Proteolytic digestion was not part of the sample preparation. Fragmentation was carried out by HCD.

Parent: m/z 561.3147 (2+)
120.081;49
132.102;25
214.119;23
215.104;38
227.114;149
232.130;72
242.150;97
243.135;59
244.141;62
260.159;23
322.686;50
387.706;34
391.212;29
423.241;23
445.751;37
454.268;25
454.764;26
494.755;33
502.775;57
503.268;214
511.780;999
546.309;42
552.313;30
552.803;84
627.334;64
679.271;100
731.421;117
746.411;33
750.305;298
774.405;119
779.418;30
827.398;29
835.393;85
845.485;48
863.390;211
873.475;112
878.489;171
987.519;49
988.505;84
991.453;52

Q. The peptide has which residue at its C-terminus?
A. V, that is, valine.

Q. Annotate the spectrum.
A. 878.49: y7; 227.11: b2-17; 774.41: b6-17; 731.42: y6; 873.48: b7-17; 552.80: precursor-17^2+; 232.13: y2; 627.33: b5-17; 244.14: b2; 502.78: b8^2+; 322.69: b5^2+; 120.08: immonium F; 987.52: b8-17; 215.10: y2-17; 445.75: b7^2+; 387.71: b6-17^2+; 552.31: precursor-18^2+; 391.21: b3; 214.12: y2-18

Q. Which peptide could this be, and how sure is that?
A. SRFPRFVNV
Confidence: 99%
Alternative assignments: none found

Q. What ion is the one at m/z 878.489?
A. At m/z 878.489 the ion is y7, which denotes the last 7 residues (FPRFVNV), charge 1+.

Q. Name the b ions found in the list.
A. b2, b3, b5, b7 and b8.

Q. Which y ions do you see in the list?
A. y2, y6 and y7.

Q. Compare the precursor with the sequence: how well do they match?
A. The expected m/z is 561.3144, making the error +0.6 ppm.